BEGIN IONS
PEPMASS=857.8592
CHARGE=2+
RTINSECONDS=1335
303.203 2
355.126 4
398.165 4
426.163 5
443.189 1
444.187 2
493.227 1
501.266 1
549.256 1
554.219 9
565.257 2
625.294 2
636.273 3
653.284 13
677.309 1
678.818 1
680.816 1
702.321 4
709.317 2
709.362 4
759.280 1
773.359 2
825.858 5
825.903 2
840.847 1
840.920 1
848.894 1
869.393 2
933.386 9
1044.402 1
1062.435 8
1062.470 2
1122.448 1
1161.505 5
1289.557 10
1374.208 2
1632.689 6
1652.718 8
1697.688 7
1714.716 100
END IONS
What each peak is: 303.203: y3 | 355.126: b4 | 398.165: a5 | 426.163: b5 | 501.266: y5-CH4SO | 554.219: b6 | 565.257: y5 | 625.294: a7 | 653.284: b7 | 702.321: y6 | 709.317: y13^2+ | 709.362: y7-CH4SO | 773.359: y7 | 825.858: p-CH4SO^2+ | 869.393: y8-CH4SO | 933.386: y8 | 1062.435: y9 | 1161.505: y10 | 1289.557: y11 | 1714.716: p
Assignment: (pyro)-QGEGAQVEC(cam)AHM(ox)DGVK
Confidence: 99%
Also possible: nothing close
Formula: C68H107N21O27S2 | Matched intensity: 81% | Bonds covered: 10 of 15 | Observed mass: 1713.704 Da

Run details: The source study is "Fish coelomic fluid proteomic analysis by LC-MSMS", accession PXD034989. The digesting enzyme was trypsin. Spectrometer: timsTOF Pro.